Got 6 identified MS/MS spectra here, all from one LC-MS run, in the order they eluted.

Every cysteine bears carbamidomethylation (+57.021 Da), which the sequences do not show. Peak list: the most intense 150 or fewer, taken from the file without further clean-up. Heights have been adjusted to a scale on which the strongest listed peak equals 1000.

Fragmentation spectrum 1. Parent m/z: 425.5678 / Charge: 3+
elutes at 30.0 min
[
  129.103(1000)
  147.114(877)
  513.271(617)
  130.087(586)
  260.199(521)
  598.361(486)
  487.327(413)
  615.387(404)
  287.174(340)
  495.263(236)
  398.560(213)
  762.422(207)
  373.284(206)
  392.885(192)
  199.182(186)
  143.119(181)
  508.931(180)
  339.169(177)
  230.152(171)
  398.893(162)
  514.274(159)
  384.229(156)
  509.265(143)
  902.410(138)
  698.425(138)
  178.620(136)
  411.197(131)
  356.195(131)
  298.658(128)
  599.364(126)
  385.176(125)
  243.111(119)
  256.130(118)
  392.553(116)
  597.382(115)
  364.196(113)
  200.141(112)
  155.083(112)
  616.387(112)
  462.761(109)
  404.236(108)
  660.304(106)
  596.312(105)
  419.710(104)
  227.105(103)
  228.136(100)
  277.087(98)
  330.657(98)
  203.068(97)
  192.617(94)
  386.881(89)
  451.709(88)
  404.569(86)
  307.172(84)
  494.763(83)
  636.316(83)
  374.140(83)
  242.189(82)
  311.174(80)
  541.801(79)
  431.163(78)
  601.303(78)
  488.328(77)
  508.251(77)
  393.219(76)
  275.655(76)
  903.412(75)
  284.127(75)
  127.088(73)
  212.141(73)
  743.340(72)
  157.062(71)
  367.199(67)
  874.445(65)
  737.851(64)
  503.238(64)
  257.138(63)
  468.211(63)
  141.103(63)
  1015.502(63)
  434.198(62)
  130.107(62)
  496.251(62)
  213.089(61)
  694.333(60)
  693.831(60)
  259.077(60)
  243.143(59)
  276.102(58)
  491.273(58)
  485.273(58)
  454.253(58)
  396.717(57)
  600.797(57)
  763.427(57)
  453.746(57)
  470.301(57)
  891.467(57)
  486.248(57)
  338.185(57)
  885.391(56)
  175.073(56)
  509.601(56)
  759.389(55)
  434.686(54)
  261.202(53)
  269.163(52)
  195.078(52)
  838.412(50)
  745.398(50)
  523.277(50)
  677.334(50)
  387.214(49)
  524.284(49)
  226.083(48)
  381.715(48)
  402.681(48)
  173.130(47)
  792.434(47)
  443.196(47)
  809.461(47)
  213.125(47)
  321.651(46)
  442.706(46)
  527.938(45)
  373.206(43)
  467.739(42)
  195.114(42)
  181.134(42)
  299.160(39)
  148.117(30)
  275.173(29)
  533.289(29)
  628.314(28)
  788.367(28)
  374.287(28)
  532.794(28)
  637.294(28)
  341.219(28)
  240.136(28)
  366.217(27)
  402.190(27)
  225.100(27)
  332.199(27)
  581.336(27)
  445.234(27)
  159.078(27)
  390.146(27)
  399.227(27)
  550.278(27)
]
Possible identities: {"KTGPEM(ox)QNILK": "firm, 99%"}
PTMs: oxidation on M6
Chemical formula: C54H95N15O18S
From protein: Multiple inositol polyphosphate phosphatase 1 (MINPP1, Q9UNW1)
Interpreted peaks: y1 147.114, y2 260.199, y3 373.284, y4 487.327, y5 615.387, y6 762.422, y6++ 381.715, y7 891.467, y8++ 494.763, y9++ 523.277, b2 230.152, b3 287.174, b4 384.229, b4++ 192.617, b5 513.271, b5++ 257.138, b6 660.304, b6++ 330.657, b7 788.367, b8 902.410, b8++ 451.709, b9 1015.502, b9++ 508.251, y1-H2O 129.103, y1-NH3 130.087, y2-H2O 242.189, y4-NH3 470.301, y5-NH3 598.361, y6-CH4SO 698.425, y6-NH3 745.398, y6-NH3++ 373.206, y7-NH3 874.445, y8-CH4SO++ 462.761, y8-NH3++ 486.248, y9-CH4SO++ 491.273, b2-H2O 212.141, b2-NH3 213.125, b3-H2O 269.163, b4-H2O 366.217, b4-NH3 367.199, b5-H2O 495.263, b6-CH4SO 596.312, b6-H2O++ 321.651, b8-CH4SO 838.412, b8-NH3 885.391, b8-H2O++ 442.706, b8-NH3++ 443.196, a5 485.273, precursor-CH4SO+++ 404.236, GP-CO internal 127.088, GP internal 155.083, TG internal 159.078, NI-CO internal 200.141, PE internal 227.105, NI internal 228.136, QN internal 243.111, TGP internal 256.130, EM(ox)-H2O internal 259.077, M(ox)Q internal 276.102, EM(ox) internal 277.087, GPE internal 284.127, NIL internal 341.219, QNI internal 356.195, PEM(ox) internal 374.140, TGPE internal 385.176, M(ox)QN internal 390.146, GPEM(ox) internal 431.163, y1-H2O isotope 130.107, y1 isotope 148.117, y2 isotope 261.202, y3 isotope 374.287, precursor-CH4SO+++ isotope 404.569, y4 isotope 488.328, b5 isotope 514.274, y5-NH3 isotope 599.364, y5 isotope 616.387, y6 isotope 763.427, b8 isotope 903.412

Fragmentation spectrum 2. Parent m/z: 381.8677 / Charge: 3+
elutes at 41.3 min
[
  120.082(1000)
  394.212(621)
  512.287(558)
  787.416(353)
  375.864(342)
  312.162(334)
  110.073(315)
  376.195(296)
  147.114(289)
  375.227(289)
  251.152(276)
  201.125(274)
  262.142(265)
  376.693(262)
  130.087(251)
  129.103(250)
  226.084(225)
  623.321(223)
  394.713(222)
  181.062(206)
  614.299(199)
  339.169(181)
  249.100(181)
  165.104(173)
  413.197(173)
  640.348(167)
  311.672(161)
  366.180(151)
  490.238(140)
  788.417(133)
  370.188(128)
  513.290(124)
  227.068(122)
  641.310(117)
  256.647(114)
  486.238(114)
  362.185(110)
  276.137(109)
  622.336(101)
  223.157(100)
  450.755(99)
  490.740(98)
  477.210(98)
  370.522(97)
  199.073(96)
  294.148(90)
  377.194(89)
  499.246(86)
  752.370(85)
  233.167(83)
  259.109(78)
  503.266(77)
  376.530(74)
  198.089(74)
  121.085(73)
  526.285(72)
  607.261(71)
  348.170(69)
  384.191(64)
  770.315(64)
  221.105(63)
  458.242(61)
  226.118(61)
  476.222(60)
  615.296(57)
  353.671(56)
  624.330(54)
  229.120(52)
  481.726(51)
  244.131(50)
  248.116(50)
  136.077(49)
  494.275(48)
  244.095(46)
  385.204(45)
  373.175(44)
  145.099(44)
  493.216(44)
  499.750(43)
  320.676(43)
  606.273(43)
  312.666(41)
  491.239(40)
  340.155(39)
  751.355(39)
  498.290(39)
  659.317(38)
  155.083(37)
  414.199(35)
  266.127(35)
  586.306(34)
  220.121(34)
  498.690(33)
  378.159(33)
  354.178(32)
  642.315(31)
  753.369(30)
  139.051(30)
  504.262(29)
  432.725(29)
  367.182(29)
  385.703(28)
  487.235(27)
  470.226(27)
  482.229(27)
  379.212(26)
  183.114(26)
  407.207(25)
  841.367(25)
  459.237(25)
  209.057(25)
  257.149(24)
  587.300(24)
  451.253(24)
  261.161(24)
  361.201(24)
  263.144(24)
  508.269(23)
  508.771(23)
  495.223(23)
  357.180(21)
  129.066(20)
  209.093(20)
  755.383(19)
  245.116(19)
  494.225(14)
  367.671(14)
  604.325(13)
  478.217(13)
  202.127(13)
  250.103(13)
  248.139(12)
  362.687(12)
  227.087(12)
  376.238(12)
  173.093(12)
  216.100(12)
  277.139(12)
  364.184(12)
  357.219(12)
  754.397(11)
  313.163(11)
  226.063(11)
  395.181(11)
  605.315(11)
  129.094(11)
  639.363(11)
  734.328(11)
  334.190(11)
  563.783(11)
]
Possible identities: {"QDIFQHLDK": "firm, 99%"}
PTMs: none
Chemical formula: C51H78N14O16
From protein: Multiple inositol polyphosphate phosphatase 1 (MINPP1, Q9UNW1)
Interpreted peaks: y1 147.114, y2 262.142, y3 375.227, y4 512.287, y4++ 256.647, y5 640.348, y5++ 320.676, y6 787.416, y6++ 394.212, y6+++ 263.144, y7++ 450.755, y8++ 508.269, b2 244.095, b3 357.180, b8++ 499.246, y1-H2O 129.103, y1-NH3 130.087, y2-H2O 244.131, y2-NH3 245.116, y3-H2O 357.219, y4-H2O 494.275, y5-H2O 622.336, y5-NH3 623.321, y5-H2O++ 311.672, y5-NH3++ 312.162, y6-H2O++ 385.204, b2-H2O 226.084, b2-NH3 227.068, b3-H2O 339.169, b3-NH3 340.155, b4-H2O 486.238, b5-H2O 614.299, b6-H2O 751.355, b7-H2O++ 432.725, b8-H2O++ 490.238, a2 216.100, precursor-H2O+++ 375.864, DI-CO internal 201.125, HL-CO internal 223.157, DI internal 229.120, IF-CO internal 233.167, HL internal 251.152, IF internal 261.161, QH internal 266.127, FQ internal 276.137, HLD internal 366.180, QHL internal 379.212, FQH internal 413.197, IFQH internal 526.285, Imm-H 110.073, Imm-F 120.082, Imm-F isotope 121.085, DI-CO internal isotope 202.127, b2-H2O isotope 227.087, y4++ isotope 257.149, FQ internal isotope 277.139, y5-NH3++ isotope 312.666, HLD internal isotope 367.182, precursor-H2O+++ isotope 376.195, precursor-H2O+++ 2nd isotope 376.530, y6-H2O++ isotope 385.703, y6++ isotope 394.713, FQH internal isotope 414.199, y7++ isotope 451.253, b8-H2O++ isotope 490.740, b8-H2O++ 2nd isotope 491.239, b8++ isotope 499.750, y8++ isotope 508.771, y4 isotope 513.290, b5-H2O isotope 615.296, y5-NH3 isotope 624.330, y6 isotope 788.417

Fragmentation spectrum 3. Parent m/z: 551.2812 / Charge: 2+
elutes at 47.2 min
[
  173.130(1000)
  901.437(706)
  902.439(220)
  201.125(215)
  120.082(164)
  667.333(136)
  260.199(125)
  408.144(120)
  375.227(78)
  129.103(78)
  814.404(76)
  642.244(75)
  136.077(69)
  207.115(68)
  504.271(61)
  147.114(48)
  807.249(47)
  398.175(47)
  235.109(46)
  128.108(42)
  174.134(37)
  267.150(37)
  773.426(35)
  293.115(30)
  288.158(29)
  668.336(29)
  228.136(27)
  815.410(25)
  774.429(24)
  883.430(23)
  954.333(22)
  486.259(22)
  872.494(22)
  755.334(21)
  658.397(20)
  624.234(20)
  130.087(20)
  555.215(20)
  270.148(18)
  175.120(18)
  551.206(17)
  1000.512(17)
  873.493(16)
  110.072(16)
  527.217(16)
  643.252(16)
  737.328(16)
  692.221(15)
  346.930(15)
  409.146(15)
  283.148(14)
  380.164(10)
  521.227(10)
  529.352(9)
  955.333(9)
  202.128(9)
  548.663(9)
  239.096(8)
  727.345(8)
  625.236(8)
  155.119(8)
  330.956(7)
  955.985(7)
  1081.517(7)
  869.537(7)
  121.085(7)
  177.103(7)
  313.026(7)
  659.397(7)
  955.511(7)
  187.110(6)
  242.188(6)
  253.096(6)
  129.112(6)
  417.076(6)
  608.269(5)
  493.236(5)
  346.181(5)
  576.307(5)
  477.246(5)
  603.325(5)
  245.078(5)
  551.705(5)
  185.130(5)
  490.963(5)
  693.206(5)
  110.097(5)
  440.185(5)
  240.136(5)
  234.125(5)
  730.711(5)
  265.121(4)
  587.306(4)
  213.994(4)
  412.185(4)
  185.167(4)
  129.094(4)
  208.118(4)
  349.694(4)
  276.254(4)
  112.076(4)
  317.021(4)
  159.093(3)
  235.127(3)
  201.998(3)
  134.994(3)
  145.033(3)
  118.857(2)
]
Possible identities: {"TVSFYEDLK": "firm, 99%"}
PTMs: none
Chemical formula: C51H76N10O17
From protein: Multiple inositol polyphosphate phosphatase 1 (MINPP1, Q9UNW1)
Interpreted peaks: y1 147.114, y2 260.199, y3 375.227, y4 504.271, y5 667.333, y6 814.404, y7 901.437, y8 1000.512, b2 201.125, b3 288.158, y1-H2O 129.103, y1-NH3 130.087, y2-H2O 242.188, y4-H2O 486.259, y7-H2O 883.430, b3-H2O 270.148, a2 173.130, VS internal 187.110, SF-CO internal 207.115, SF internal 235.109, ED internal 245.078, YE-CO internal 265.121, YE internal 293.115, SFY-H2O internal 380.164, SFY internal 398.175, YED internal 408.144, FYE internal 440.185, YEDL internal 521.227, SFYE internal 527.217, FYED internal 555.215, Imm-F 120.082, Imm-Y 136.077, Imm-F isotope 121.085, a2 isotope 174.134, b2 isotope 202.128, SF-CO internal isotope 208.118, YED internal isotope 409.146, y5 isotope 668.336, y6 isotope 815.410, y7 isotope 902.439

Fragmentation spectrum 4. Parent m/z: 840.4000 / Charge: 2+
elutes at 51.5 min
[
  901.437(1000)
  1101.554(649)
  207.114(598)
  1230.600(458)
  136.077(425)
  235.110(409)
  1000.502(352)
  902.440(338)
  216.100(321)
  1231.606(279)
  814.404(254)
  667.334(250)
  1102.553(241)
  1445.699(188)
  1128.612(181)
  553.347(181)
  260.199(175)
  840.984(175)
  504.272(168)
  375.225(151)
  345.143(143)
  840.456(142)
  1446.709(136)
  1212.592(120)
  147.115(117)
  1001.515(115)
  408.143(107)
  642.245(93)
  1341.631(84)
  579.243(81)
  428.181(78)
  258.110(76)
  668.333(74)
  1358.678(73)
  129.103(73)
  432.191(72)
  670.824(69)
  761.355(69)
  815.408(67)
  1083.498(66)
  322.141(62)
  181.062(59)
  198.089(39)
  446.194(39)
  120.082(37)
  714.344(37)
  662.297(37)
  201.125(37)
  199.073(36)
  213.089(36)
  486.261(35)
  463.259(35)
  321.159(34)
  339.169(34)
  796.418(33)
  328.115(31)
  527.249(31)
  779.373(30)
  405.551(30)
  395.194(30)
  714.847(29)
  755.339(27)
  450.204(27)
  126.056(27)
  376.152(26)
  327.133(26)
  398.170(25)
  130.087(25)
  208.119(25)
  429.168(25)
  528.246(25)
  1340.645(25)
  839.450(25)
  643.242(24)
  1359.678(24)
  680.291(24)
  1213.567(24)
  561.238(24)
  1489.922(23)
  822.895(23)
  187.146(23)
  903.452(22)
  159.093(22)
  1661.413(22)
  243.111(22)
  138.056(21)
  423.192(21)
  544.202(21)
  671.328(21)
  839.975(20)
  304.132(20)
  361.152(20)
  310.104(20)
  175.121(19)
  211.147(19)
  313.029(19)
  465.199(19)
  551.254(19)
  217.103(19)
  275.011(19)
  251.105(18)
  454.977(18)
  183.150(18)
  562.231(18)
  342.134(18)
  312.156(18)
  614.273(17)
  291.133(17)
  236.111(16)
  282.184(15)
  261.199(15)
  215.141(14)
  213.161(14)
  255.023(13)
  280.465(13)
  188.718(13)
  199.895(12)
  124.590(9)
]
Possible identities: {"AYSQETVSFYEDLK": "firm, 99%"}
PTMs: none
Chemical formula: C76H110N16O27
From protein: Multiple inositol polyphosphate phosphatase 1 (MINPP1, Q9UNW1)
Interpreted peaks: y1 147.115, y2 260.199, y3 375.225, y4 504.272, y5 667.334, y6 814.404, y7 901.437, y8 1000.502, y9 1101.554, y10 1230.600, y11 1358.678, y12 1445.699, b2 235.110, b3 322.141, b4 450.204, b5 579.243, b6 680.291, b7 779.373, y1-H2O 129.103, y1-NH3 130.087, y4-H2O 486.261, y10-H2O 1212.592, y10-NH3 1213.567, y11-H2O 1340.645, y11-NH3 1341.631, y11-H2O++ 670.824, y12-H2O++ 714.344, b3-H2O 304.132, b4-H2O 432.191, b5-H2O 561.238, b7-H2O 761.355, a2 207.114, a5 551.254, SQ-H2O internal 198.089, TV internal 201.125, SQ internal 216.100, YS internal 251.105, QE internal 258.110, SQE-H2O internal 327.133, SQE internal 345.143, YED internal 408.143, SQET internal 446.194, Imm-F 120.082, Imm-Y 136.077, a2 isotope 208.119, SQ internal isotope 217.103, b2 isotope 236.111, y2 isotope 261.199, y5 isotope 668.333, y11-H2O++ isotope 671.328, y12-H2O++ isotope 714.847, y6 isotope 815.408, y7 isotope 902.440, y9 isotope 1102.553, y10 isotope 1231.606, y11 isotope 1359.678, y12 isotope 1446.709

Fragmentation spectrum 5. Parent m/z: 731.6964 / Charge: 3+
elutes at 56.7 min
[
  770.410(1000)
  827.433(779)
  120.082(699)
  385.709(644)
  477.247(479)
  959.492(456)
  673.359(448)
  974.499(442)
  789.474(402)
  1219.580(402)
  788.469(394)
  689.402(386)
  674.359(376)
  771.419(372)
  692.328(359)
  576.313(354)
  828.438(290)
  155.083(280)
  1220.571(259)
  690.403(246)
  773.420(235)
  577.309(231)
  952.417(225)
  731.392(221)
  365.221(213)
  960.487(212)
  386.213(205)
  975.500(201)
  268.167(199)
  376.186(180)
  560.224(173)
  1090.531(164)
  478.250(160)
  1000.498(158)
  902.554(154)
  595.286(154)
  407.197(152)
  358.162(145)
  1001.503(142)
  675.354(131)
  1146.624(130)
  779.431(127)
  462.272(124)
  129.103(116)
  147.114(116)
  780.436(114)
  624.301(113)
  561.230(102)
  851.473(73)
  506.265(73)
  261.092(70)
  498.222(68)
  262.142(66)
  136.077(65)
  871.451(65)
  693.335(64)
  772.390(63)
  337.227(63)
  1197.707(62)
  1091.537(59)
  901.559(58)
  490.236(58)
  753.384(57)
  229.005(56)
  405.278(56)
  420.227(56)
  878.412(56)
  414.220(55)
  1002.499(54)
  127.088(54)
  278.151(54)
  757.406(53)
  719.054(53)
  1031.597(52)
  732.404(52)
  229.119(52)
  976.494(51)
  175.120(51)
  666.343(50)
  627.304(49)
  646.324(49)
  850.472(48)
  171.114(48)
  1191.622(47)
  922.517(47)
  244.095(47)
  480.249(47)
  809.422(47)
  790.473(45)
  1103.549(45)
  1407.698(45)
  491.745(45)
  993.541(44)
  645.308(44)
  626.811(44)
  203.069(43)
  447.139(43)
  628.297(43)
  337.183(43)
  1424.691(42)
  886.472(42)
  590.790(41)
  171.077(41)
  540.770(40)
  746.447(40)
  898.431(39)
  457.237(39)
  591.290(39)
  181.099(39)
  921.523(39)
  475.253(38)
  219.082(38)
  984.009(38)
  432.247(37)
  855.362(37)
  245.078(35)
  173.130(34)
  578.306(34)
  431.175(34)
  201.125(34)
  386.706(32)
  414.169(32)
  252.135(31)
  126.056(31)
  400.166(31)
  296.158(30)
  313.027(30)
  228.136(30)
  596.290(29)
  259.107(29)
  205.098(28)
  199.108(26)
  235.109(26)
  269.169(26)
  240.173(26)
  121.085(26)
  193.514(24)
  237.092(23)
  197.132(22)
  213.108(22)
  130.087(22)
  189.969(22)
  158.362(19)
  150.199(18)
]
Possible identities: {"PGLPPPDVADMEFGPPTVNDK": "firm, 99%"}
PTMs: none
Chemical formula: C98H149N23O32S
From protein: Multiple inositol polyphosphate phosphatase 1 (MINPP1, Q9UNW1)
Interpreted peaks: y1 147.114, y2 262.142, y3 376.186, y4 475.253, y5 576.313, y6 673.359, y6++ 337.183, y7 770.410, y7++ 385.709, y8 827.433, y8++ 414.220, y9 974.499, y10 1103.549, b2 155.083, b3 268.167, b4 365.221, b5 462.272, b8 773.420, b10 959.492, b11 1090.531, b12 1219.580, y1-H2O 129.103, y1-NH3 130.087, y4-H2O 457.237, y7-NH3 753.384, y8-H2O 809.422, a2 127.088, a3 240.173, a4 337.227, GL internal 171.114, TV-CO internal 173.130, PT-H2O internal 181.099, PT internal 199.108, TV internal 201.125, FG internal 205.098, GPP internal 252.135, ME internal 261.092, PPPD internal 407.197, PPDVA internal 480.249, PDVAD internal 498.222, PPPDV internal 506.265, PPTVND internal 624.301, Imm-F 120.082, Imm-F isotope 121.085, b3 isotope 269.169, y7++ isotope 386.213, y6 isotope 674.359, y7 isotope 771.419, y8 isotope 828.438, b10 isotope 960.487, y9 isotope 975.500, b11 isotope 1091.537

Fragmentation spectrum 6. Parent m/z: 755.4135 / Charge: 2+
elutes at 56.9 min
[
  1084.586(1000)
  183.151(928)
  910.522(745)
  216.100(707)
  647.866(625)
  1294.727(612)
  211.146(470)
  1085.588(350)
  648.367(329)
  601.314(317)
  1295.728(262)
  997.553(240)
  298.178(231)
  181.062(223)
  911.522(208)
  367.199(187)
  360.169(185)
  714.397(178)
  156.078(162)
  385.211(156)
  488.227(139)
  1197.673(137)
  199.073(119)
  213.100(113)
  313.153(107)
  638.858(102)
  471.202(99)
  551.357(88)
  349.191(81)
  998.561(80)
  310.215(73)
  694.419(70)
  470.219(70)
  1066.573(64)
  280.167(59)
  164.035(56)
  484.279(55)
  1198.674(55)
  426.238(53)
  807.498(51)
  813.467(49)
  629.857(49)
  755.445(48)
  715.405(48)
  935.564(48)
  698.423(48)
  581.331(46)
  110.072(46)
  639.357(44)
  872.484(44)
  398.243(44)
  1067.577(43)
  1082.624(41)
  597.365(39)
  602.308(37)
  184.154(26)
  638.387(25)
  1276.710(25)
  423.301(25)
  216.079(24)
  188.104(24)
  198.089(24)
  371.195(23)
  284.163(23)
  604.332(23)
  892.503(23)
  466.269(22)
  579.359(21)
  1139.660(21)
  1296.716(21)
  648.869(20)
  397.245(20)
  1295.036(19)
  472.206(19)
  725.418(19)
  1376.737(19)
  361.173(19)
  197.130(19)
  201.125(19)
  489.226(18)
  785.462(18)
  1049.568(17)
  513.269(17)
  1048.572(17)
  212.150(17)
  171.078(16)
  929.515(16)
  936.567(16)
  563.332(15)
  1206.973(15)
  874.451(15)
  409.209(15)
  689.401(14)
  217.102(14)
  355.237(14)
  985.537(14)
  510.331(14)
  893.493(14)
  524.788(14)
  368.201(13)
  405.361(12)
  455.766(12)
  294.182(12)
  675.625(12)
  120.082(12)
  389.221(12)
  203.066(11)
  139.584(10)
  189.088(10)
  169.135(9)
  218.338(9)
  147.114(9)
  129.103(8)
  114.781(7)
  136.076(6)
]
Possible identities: {"SQPISSPVILQFGH": "firm, 99%"}
PTMs: none
Chemical formula: C69H108N18O20
From protein: Multiple inositol polyphosphate phosphatase 1 (MINPP1, Q9UNW1)
Interpreted peaks: y1 156.078, y2 213.100, y3 360.169, y4 488.227, y5 601.314, y6 714.397, y7 813.467, y8 910.522, y8++ 455.766, y9 997.553, y10 1084.586, y11 1197.673, y12 1294.727, y12++ 647.866, b2 216.100, b3 313.153, b4 426.238, b5 513.269, y4-H2O 470.219, y4-NH3 471.202, y8-NH3 893.493, y10-H2O 1066.573, y12-H2O 1276.710, y12-H2O++ 638.858, b2-H2O 198.089, b2-NH3 199.073, b4-NH3 409.209, a2 188.104, a4 398.243, PV-CO internal 169.135, PI-CO internal 183.151, PV internal 197.130, IS internal 201.125, PI internal 211.146, PIS-H2O internal 280.167, SPV internal 284.163, PIS internal 298.178, PVI internal 310.215, ILQ internal 355.237, SSPV internal 371.195, PISS internal 385.211, LQF internal 389.221, SPVI internal 397.245, PVIL internal 423.301, PVILQ internal 551.357, PISSPV internal 581.331, Imm-H 110.072, Imm-F 120.082, PI-CO internal isotope 184.154, PI internal isotope 212.150, b2 isotope 217.102, y3 isotope 361.173, y4-NH3 isotope 472.206, y4 isotope 489.226, y12-H2O++ isotope 639.357, y12++ isotope 648.367, y12++ 2nd isotope 648.869, y6 isotope 715.405, y8 isotope 911.522, y9 isotope 998.561, y10-H2O isotope 1067.577, y10 isotope 1085.588, y11 isotope 1198.674, y12 isotope 1295.728

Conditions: This sample is of Homo sapiens origin. How were the ions fragmented? By HCD.